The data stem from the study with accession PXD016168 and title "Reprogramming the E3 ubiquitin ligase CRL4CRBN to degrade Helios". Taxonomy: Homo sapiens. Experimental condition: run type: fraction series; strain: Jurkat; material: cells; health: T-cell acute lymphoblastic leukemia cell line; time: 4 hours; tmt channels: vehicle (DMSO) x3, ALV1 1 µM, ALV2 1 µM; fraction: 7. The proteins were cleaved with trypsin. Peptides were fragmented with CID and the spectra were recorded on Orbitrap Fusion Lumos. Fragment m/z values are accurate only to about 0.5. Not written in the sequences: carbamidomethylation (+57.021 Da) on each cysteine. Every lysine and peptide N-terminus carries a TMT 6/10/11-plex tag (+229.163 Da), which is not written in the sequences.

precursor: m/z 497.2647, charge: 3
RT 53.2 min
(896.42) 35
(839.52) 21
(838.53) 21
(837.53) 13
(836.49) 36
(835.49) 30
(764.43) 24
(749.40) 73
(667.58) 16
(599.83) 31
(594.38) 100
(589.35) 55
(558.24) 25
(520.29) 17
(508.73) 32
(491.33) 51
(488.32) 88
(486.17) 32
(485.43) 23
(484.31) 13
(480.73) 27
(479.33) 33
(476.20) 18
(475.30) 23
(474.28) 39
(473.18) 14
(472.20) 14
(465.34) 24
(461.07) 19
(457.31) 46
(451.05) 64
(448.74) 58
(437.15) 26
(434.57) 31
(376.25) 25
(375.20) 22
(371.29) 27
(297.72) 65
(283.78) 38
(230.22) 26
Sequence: LGGHFCDVTVR
ID confidence: 99%
Modified residues: only the fixed ones
Elemental formula: C62[13C]4H105N18[15N]O18S
Monoisotopic mass: 1488.7710 Da
Matched intensity: 53%
Backbone bonds with an ion: 6 of 10
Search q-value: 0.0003
Protein: Zinc finger and BTB domain-containing protein 45 (ZBTB45, Q96K62)
Species: Homo sapiens
Precursor neutral mass: 1488.772 Da
Peak assignments: b4^2 (297.72); b5^2 (371.29); y3 (375.20); y7^2 (448.74); b6^2 (451.05); b3 (457.31); y4 (474.28); parent-H2O^3 (491.33); b7^2 (508.73); b8^2 (558.24); y5 (589.35); b4 (594.38); b9-H2O^2 (599.83); y6 (749.40); y7 (896.42)